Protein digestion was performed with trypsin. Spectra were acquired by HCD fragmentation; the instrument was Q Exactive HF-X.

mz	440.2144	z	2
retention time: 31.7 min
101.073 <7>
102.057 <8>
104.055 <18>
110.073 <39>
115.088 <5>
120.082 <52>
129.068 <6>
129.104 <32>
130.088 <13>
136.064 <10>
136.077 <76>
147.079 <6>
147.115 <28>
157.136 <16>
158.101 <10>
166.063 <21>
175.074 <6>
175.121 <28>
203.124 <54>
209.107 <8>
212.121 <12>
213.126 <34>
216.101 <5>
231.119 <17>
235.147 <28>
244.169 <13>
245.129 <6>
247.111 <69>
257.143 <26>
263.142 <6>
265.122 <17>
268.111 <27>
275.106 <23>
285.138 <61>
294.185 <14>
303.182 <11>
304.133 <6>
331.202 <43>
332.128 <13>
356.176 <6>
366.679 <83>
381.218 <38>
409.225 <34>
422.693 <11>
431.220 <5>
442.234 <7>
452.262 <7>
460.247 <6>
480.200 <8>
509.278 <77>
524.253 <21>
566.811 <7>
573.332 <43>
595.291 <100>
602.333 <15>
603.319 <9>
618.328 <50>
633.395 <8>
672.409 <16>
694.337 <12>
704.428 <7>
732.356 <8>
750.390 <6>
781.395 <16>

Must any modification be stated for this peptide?
No modifications to list.

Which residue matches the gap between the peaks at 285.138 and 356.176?
It works out to 71.038, which fits alanine (A) (residue mass 71.037).

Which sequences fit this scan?
FHADFSR (0.99)

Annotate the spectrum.
immonium H at 110.073 | immonium F at 120.082 | y1 at 175.121 | y2-NH3 at 245.129 | a2 at 257.143 | b2 at 285.138 | b3 at 356.176 | y6++ at 366.679 | y3 at 409.225 | y4 at 524.253 | y5 at 595.291 | y6 at 732.356

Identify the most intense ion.
The ion y5 accounts for m/z 595.291: the last 5 residues (ADFSR), charge 1+.

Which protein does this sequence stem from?
Alpha-acetolactate decarboxylase (budA, A0AB35G0U2, Leuconostoc gelidum), residues 113 to 119; it is shared, with other genes numbering 2.